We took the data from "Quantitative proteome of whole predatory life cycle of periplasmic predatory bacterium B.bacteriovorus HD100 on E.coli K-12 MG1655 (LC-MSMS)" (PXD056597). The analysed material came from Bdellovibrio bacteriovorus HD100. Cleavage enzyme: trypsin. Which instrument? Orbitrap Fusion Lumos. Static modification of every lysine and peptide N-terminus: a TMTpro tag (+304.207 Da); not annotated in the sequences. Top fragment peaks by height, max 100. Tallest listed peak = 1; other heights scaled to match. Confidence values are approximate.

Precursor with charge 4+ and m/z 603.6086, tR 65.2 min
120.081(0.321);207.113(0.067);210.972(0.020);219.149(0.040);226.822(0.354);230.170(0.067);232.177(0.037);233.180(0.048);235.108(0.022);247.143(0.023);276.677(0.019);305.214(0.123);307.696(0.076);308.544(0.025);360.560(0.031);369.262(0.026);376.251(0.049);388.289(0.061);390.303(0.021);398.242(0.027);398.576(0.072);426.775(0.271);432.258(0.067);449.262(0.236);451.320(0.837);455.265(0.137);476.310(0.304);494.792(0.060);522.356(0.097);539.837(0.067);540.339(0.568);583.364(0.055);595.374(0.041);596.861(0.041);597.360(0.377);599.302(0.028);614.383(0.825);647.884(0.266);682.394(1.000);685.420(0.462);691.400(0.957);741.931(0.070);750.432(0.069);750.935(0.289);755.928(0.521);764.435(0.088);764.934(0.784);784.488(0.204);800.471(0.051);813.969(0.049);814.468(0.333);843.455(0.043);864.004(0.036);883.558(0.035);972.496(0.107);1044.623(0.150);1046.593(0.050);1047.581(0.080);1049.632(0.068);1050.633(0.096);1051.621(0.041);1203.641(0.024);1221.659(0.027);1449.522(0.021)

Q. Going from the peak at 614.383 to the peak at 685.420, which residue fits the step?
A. The separation is 71.037, consistent with alanine (A) at residue mass 71.037.

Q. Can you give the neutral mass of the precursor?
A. From (m/z − 1.00728) × 4 we get 2410.405 Da.

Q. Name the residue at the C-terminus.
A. Lysine, i.e. K.

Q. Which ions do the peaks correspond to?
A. 451.320 -> y(1)+, 614.383 -> y(2)+, 307.696 -> y(2)++, 685.420 -> y(3)+, 784.488 -> y(4)+, 883.558 -> y(5)+, 369.262 -> b(1)++, 426.775 -> b(2)++, 476.310 -> b(3)++, 540.339 -> b(4)++, 597.360 -> b(5)++, 647.884 -> b(6)++, 691.400 -> b(7)++, 764.934 -> b(8)++, 814.468 -> b(9)++, 864.004 -> b(10)++, 682.394 -> b(7)-H2O++, 755.928 -> b(8)-H2O++, 207.113 -> internal-SF-CO, 219.149 -> internal-FV-CO, 235.108 -> internal-SF, 247.143 -> internal-FV, 120.081 -> immonium F, 305.214 -> whole tag

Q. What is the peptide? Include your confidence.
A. KDVQNTSFVVAYK (prob. 0.99)

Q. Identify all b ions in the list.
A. b1, b2, b3, b4, b5, b6, b7, b8, b9 and b10.

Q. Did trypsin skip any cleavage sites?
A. Yes: after K1 (1 in all).

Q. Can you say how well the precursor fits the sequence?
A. Compared with the calculated m/z (603.6083), the error amounts to +0.5 ppm.